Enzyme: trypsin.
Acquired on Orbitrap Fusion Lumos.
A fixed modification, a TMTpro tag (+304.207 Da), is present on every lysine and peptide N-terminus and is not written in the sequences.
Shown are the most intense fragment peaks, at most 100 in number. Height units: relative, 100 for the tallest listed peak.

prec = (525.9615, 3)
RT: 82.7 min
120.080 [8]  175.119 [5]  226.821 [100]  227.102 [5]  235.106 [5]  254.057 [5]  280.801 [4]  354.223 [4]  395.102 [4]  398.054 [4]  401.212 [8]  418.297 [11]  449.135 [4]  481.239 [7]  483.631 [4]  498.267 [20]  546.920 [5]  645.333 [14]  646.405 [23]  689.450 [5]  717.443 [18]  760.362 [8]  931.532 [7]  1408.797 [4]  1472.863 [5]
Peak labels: immonium F at 120.08; y1+ at 175.12; internal PE at 227.10; y3+ at 401.21; b1+ at 418.30; y4-NH3+ at 481.24; y4+ at 498.27; y5+ at 645.33; b3+ at 646.41; a4+ at 689.45; b4+ at 717.44; y6+ at 760.36; b6+ at 931.53
Match: ILDAVDFPPER
Certainty: almost certain
Also possible: -
Modifications: only the fixed ones; Calculated mass: 1574.8629 Da; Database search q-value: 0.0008; Precursor neutral mass: 1574.863 Da